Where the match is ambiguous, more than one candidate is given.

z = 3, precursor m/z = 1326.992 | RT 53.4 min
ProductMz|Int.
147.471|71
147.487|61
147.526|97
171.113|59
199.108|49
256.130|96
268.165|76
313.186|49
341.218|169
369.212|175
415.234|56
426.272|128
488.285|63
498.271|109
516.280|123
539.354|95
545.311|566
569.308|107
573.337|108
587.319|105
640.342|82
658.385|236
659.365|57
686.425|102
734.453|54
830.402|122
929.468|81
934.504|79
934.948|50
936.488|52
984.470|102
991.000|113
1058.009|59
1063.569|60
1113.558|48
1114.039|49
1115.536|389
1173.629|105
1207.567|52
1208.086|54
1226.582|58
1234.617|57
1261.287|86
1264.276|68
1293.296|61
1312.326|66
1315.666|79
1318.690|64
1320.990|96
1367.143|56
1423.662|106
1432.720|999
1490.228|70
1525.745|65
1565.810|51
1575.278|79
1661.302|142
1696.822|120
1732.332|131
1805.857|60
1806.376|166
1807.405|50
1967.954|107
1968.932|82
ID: TPGLFAAGDVADPHYRQAISSAGMGCSAAIEAERYLLGL (90%)
Mods: none
Formula: C174H272N48O55S2
Bond coverage: 18 of 38
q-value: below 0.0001
Species: Akkermansia muciniphila
Observed mass: 3977.954 Da
Stretches of unproven order: G8-D9, P13-H14, Y15-I19, S20-A22, G25-I30, E31-E33, R34-L39
Explained peaks: y6 (734.453), y9 +EAE (1063.569), y15 (1565.810), y16 +M (1696.822), y25^2 (1315.666), y27^2 +PH (1432.720), y28^2 +D (1490.228), y29^2 +A (1525.745), y30^2 +V (1575.278), y32^2 +GD (1661.302), y34^2 +AA (1732.332), y35^2 +F (1805.857), y38^3 +PGL (1293.296), b2 +TP (199.108), b3 +G (256.130), b4 +L (369.212), b5 +F (516.280), b6 +A (587.319), b9 +AGD (830.402), b10 +V (929.468), b12 +AD (1115.536), b19^2 (991.000), b22^2 +SSA (1113.558), b24^2 +GM (1207.567), b5-18 (498.271), b6-18 (569.308), b7-18 (640.342), a2 (171.113), a4 (341.218), a5 (488.285), p-18^3 (1320.990), internal PGL (268.165), internal QAI (313.186), internal PGLF (415.234)
Probable co-eluting peptide: LGIAALFPKEMGMMAGVYDIPGIMK/2 at m/z 1327.19, with b5 (426.272), b6 (539.354), y5 (545.311), b7 (686.425), y8 (936.488), y18 (1967.954)

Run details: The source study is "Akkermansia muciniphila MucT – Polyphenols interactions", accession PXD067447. Sample origin: Akkermansia muciniphila ATCC BAA-835. Digested with trypsin. These are HCD spectra acquired on Orbitrap Exploris 480.